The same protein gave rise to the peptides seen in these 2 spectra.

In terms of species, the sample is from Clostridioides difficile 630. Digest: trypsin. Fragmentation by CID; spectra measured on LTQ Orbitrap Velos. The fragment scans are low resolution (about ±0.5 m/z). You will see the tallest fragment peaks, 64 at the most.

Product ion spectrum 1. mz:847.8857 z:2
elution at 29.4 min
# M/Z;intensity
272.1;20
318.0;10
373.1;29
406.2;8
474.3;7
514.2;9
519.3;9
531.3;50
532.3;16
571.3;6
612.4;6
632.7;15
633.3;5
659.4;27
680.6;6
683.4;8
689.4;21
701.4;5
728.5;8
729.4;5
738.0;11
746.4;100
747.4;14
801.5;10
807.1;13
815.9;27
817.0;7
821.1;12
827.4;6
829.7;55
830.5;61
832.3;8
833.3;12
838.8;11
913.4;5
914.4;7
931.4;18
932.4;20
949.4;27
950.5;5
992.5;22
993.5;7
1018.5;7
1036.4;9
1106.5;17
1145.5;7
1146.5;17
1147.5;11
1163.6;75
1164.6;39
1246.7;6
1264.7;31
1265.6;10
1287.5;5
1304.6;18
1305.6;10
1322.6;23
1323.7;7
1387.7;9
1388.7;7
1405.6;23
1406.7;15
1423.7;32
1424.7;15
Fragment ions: 272.1 = y2+, 318.0 = b3+, 373.1 = y3+, 474.3 = y4+, 514.2 = b5-H2O+, 531.3 = y5+, 532.3 = b5+, 571.3 = b6-H2O+, 659.4 = y6+, 689.4 = y13++, 728.5 = y7-H2O+, 738.0 = y14-H2O++, 746.4 = y7+, 747.4 = y7+ M+1, 827.4 = y8-H2O+, 832.3 = b8-H2O+, 833.3 = b8-NH3+, 838.8 = prec-H2O++, 931.4 = b9-H2O+, 932.4 = b9-NH3+, 949.4 = b9+, 950.5 = b9+ M+1, 992.5 = y9+, 993.5 = y9+ M+1, 1018.5 = b10-H2O+, 1036.4 = b10+, 1106.5 = y10+, 1145.5 = y11-H2O+, 1146.5 = b11-H2O+ or y11-NH3+, 1163.6 = y11+, 1246.7 = y12-H2O+, 1264.7 = y12+, 1265.6 = y12+ M+1, 1304.6 = b13-H2O+, 1322.6 = b13+, 1323.7 = b13+ M+1, 1405.6 = b14-H2O+, 1406.7 = b14-H2O+ M+1, 1423.7 = b14+, 1424.7 = b14+ M+1
Best match: SDDLTGNM[+15.9949]VSQGTTPR
Confidence: 0.99
Close rivals: none

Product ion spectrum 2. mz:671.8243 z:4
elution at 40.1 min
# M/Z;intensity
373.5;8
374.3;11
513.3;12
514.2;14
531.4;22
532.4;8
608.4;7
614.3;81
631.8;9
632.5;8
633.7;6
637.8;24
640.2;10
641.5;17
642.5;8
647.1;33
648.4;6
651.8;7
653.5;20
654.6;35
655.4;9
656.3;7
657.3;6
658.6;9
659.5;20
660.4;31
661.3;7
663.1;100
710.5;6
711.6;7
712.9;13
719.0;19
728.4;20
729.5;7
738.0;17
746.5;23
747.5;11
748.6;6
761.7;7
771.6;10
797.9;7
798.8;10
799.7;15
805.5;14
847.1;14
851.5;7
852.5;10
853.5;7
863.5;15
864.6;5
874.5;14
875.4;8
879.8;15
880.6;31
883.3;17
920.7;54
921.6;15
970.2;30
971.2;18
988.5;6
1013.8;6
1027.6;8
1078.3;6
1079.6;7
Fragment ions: 373.5 = y3+, 513.3 = y5-H2O+, 531.4 = y5+, 532.4 = y5+ M+1, 614.3 = b16+++, 654.6 = b11++, 659.5 = y6+, 719.0 = b19+++, 728.4 = y7-H2O+, 738.0 = b20+++ or y14-H2O++, 746.5 = y7+, 747.5 = y7+ M+1, 761.7 = b13++, 847.1 = b15++, 920.7 = b16++, 970.2 = b17++, 1013.8 = b18++
Best match: YIVEKDNKSDDLTGNM[+15.9949]VSQGTTPR
Confidence: 0.99
Close rivals: none

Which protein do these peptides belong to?
Coenzyme F420:L-glutamate ligase-like domain-containing protein (CD630_19530, Q187R2).

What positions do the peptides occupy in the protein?
YIVEKDNKSDDLTGNMVSQGTTPR (341-364), SDDLTGNMVSQGTTPR (349-364).

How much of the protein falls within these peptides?
The coverage comes to 24 of 399 residues, or 6%.